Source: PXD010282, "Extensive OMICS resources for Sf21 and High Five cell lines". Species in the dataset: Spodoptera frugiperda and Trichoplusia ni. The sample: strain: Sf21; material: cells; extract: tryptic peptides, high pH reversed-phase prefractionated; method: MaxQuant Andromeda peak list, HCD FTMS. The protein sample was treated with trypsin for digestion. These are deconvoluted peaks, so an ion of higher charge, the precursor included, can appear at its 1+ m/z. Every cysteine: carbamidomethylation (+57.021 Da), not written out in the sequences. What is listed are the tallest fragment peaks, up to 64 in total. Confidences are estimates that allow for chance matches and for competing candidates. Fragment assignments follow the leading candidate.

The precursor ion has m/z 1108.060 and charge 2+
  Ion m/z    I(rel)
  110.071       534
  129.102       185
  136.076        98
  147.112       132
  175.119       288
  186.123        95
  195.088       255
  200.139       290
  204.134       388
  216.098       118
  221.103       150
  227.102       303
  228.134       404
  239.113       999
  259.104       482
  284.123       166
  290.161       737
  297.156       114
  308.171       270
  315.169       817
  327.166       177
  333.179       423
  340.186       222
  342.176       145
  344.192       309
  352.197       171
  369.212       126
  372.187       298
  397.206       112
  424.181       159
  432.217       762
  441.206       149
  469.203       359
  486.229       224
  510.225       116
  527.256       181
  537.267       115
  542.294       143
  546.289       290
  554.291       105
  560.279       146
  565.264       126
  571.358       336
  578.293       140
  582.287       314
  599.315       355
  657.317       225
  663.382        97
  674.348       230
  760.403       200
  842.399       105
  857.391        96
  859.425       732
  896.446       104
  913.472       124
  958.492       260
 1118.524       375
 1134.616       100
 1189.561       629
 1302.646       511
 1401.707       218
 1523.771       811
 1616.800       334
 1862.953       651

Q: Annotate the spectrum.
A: {"y1+ +K": 147.112, "y2+ +G": 204.134, "y3+ +E": 333.179, "y5+ +NV": 546.289, "y6+ +Q": 674.348, "y8+ +GQ": 859.425, "y9+ +V": 958.492, "y10+ +C": 1118.524, "y11+ +A": 1189.561, "y12+ +I": 1302.646, "y13+ +V": 1401.707, "y15+ +SQ": 1616.800, "b3+ +GSN": 259.104, "b4+ +I": 372.187, "b5+ +N": 486.229, "b6+ +I": 599.315, "b9+ +SQV": 913.472, "y1-H2O+": 129.102, "y2-H2O+": 186.123, "y3-H2O+": 315.169, "y6-NH3+": 657.317, "y8-NH3+": 842.399, "b5-NH3+": 469.203, "b6-NH3+": 582.287, "b9-NH3+": 896.446, "b15-H2O+": 1523.771, "a4+": 344.192, "internal NI-CO": 200.139, "internal SQ": 216.098, "internal NI": 228.134, "internal NIN": 342.176}

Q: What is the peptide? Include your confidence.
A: GSNINISQVIACVGQQNVEGK [very high]

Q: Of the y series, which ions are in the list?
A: y1, y2, y3, y5, y6, y8, y9, y10, y11, y12, y13 and y15.